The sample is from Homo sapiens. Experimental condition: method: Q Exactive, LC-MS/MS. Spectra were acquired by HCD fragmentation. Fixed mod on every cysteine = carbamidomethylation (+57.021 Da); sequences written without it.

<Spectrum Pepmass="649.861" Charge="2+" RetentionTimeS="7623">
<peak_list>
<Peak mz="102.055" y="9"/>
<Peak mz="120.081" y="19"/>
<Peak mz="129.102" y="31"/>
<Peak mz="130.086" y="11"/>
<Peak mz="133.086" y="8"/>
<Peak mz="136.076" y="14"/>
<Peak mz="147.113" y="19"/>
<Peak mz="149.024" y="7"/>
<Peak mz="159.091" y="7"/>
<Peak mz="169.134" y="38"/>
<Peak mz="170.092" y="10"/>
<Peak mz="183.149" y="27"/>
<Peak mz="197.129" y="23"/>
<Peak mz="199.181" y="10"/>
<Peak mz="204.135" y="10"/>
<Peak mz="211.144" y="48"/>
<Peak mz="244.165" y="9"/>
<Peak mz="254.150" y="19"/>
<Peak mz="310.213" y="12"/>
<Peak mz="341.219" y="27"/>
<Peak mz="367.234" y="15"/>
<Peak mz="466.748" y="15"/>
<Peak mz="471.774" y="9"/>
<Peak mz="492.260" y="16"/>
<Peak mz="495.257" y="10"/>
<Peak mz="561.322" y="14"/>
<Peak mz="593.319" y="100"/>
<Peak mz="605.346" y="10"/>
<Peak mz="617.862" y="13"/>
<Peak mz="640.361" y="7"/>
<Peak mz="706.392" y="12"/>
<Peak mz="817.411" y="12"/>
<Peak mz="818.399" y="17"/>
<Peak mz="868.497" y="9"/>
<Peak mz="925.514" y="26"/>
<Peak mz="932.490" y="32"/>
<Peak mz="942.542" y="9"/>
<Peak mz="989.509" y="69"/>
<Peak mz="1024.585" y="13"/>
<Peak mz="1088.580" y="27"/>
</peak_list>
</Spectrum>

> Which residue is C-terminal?
M, that is, methionine.

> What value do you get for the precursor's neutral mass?
(m/z − 1.00728) × 2 = 1297.707 Da.

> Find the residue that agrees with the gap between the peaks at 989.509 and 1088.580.
With a residue mass of 99.068, valine (V) matches the gap of 99.071.

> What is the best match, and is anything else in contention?
IPVGPETLGRIM(ox)
Reliability: 99%
Competing matches: none found

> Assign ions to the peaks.
492.260,y4
605.346,y5
706.392,y6
932.490,y8
466.748,y8++
989.509,y9
495.257,y9++
1088.580,y10
211.144,b2
310.213,b3
367.234,b4
925.514,y9-CH4SO
1024.585,y10-CH4SO
183.149,a2
617.862,p-CH4SO++
169.134,internal PV-CO
197.129,internal PV
254.150,internal PVG
102.055,imm. E

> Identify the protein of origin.
ATP synthase F(1) complex subunit beta, mitochondrial (ATP5F1B, P06576), residues 134 to 145.

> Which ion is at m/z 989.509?
m/z 989.509 represents y9, namely the last 9 residues (GPETLGRIM), charge 1+.

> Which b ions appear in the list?
b2, b3 and b4.

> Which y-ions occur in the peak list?
y4, y5, y6, y8, y9 and y10.